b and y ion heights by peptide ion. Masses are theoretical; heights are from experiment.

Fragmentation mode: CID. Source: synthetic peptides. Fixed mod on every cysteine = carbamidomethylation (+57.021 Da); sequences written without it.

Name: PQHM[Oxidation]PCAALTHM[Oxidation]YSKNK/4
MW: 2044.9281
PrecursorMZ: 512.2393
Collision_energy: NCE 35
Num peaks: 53
147.11 3 y1
159.43 3 y4³⁺
182.09 2 b3²⁺
195.13 5 y3²⁺
226.12 11 b2
255.61 14 b4²⁺
261.16 15 y2
304.14 2 b5²⁺
308.48 2 y7³⁺
320.18 1 y5²⁺
342.17 10 y8³⁺
363.18 23 b3
379.86 2 y9³⁺
384.15 31 b6²⁺
389.25 6 y3
393.69 40 y6²⁺
419.67 26 b7²⁺
420.86 44 b11³⁺
427.22 28 y11³⁺
455.19 25 b8²⁺
462.22 13 y7²⁺
469.87 79 b12³⁺
476.28 48 y4
480.56 57 y12³⁺
511.73 1 b9²⁺
524.22 7 b13³⁺
553.24 17 b14³⁺
561.93 43 y14³⁺
562.25 43 b10²⁺
569.29 20 y9²⁺
604.81 39 y10²⁺
607.27 9 b5
630.78 39 b11²⁺
639.35 39 y5
640.33 100 y11²⁺
650.30 12 y16³⁺
704.30 38 b12²⁺
720.34 22 y12²⁺
767.30 4 b6
768.87 18 y13²⁺
786.38 15 y6
829.35 14 b14²⁺
838.33 4 b7
842.39 4 y14²⁺
893.40 11 b15²⁺
909.37 1 b8
923.44 3 y7
950.42 1 b16²⁺
974.94 1 y16²⁺
1022.45 2 b9
1024.49 1 y8
1123.50 1 b10
1137.57 1 y9

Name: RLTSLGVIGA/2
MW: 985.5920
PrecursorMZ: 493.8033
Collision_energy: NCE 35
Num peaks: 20
147.08 6 y2
260.16 29 y3
270.19 2 b2
286.18 1 b5²⁺
314.69 1 b6²⁺
359.23 1 y4
364.23 18 b7²⁺
371.24 4 b3
416.25 5 y5
420.77 100 b8²⁺
449.28 90 b9²⁺
458.27 2 b4
529.33 2 y6
571.36 7 b5
616.37 2 y7
628.38 4 b6
717.41 1 y8
727.45 86 b7
840.53 39 b8
897.55 1 b9

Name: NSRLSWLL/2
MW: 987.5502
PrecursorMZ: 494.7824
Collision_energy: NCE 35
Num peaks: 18
132.10 1 y1
202.08 1 b2
236.14 1 b4²⁺
245.19 15 y2
358.18 5 b3
372.69 5 b6²⁺
394.24 1 y6²⁺
429.24 100 b7²⁺
431.27 10 y3
437.76 1 y7²⁺
471.27 10 b4
518.30 2 y4
558.30 16 b5
631.38 3 y5
744.38 34 b6
787.48 3 y6
857.46 41 b7
874.51 1 y7

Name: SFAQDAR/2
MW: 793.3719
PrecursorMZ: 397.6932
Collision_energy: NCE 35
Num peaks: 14
175.12 2 y1
235.11 41 b2
245.12 1 y4²⁺
246.16 12 y2
280.64 6 y5²⁺
306.14 13 b3
354.18 4 y6²⁺
361.18 8 y3
434.20 3 b4
489.24 19 y4
549.23 10 b5
560.28 100 y5
620.27 1 b6
707.35 1 y6

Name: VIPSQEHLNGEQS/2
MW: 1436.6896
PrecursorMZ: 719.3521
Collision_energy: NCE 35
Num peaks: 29
213.16 1 b2
234.11 1 y2
310.21 1 b3
363.15 1 y3
396.21 1 b7²⁺
397.24 1 b4
420.17 1 y4
457.20 1 y8²⁺
521.23 1 y9²⁺
525.30 1 b5
534.22 1 y5
564.75 1 y10²⁺
602.80 1 b11²⁺
613.28 100 y11²⁺
647.30 1 y6
654.35 1 b6
666.83 4 b12²⁺
669.82 1 y12²⁺
784.36 1 y7
791.40 1 b7
904.49 1 b8
913.40 1 y8
1018.53 1 b9
1041.46 1 y9
1075.55 1 b10
1128.49 1 y10
1204.60 2 b11
1225.54 7 y11
1332.65 1 b12

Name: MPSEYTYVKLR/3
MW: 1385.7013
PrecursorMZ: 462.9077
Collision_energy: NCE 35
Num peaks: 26
175.12 1 y1
208.65 1 y3²⁺
229.10 2 b2
258.19 1 y4²⁺
288.20 1 y2
316.13 1 b3
339.72 1 y5²⁺
390.24 1 y6²⁺
416.30 2 y3
445.18 4 b4
471.77 3 y7²⁺
515.37 2 y4
536.30 3 y8²⁺
550.26 1 b9²⁺
579.81 16 y9²⁺
608.24 1 b5
628.34 100 y10²⁺
678.43 1 y5
709.29 1 b6
779.48 1 y6
872.35 1 b7
942.54 1 y7
971.42 1 b8
1071.58 1 y8
1099.51 1 b9
1158.62 1 y9

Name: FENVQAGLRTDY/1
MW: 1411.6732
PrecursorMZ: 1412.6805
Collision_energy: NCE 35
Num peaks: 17
391.16 1 b3
490.23 1 b4
554.26 1 y4
618.29 1 b5
667.34 1 y5
689.33 1 b6
724.36 1 y6
746.35 1 b7
795.40 2 y7
859.43 1 b8
923.46 1 y8
1015.53 7 b9
1022.53 3 y9
1116.58 2 b10
1136.57 25 y10
1231.61 100 b11
1265.61 1 y11